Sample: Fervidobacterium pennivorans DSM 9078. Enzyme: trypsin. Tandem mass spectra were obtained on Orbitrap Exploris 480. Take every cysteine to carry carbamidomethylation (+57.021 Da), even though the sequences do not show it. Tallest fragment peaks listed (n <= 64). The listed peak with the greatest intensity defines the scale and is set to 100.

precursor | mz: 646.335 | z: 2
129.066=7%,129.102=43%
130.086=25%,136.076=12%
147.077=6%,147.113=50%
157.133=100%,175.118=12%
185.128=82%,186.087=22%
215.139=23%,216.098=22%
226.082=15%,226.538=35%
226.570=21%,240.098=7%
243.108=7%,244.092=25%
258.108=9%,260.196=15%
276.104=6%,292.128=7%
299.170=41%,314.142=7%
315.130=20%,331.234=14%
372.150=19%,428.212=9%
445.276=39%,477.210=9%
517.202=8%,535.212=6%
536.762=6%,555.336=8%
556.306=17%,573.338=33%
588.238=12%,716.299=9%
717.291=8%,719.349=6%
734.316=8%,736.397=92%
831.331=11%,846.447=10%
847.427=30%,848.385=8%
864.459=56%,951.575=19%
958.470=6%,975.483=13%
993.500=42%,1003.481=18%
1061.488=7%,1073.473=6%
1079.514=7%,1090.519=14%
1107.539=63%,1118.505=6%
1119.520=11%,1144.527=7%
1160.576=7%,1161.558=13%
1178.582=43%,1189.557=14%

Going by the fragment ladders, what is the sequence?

The precursor at m/z 646.335, charge 2+, has a neutral mass of 1290.655 Da.

y-ion series, C-terminus onward, starting at 19.018 (water plus a proton):
y1 147.113: +128.095 = K
y2 260.196: +113.083 = L/I
y3 331.234: +71.038 = A
y4 445.276: +114.042 = N
y5 573.338: +128.062 = Q
y6 736.397: +163.059 = Y
y7 864.459: +128.062 = Q
y8 993.500: +129.041 = E
y9 1107.539: +114.039 = N
y10 1178.582: +71.043 = A
Subtract the last y ion from the whole peptide (MH+): 113.08 = L/I

Starting from a proton (1.007), the b series reads from the N-terminus:
b2 185.128: +184.121 = a gap that may be A + L/I (this step gives no order)
b3 299.170: +114.042 = N
b4 428.212: +129.042 = E

Matched peptide: IANEQYQNAIK. Calculated mass: 1290.657 Da. Note that the steps do not separate L from I.

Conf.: near certain, 99%
Fragment assignments:
y1	147.113
y2	260.196
y3	331.234
y4	445.276
y5	573.338
y6	736.397
y7	864.459
y8	993.500
y9	1107.539
y10	1178.582
b2	185.128
b3	299.170
b4	428.212
y1-H2O	129.102
y1-NH3	130.086
y5-NH3	556.306
y7-NH3	847.427
y8-H2O	975.483
y9-NH3	1090.519
y10-H2O	1160.576
y10-NH3	1161.558
a2	157.133
int(AN)	186.087
int(NE-CO)	216.098
int(NE-H2O)	226.082
int(EQ-H2O)	240.098
int(QN)	243.108
int(NE)	244.092
int(EQ)	258.108
int(QY)	292.128
int(ANE)	315.130
int(NEQ)	372.150
int(YQNA)	477.210
int(NEQY)	535.212
immonium Y	136.076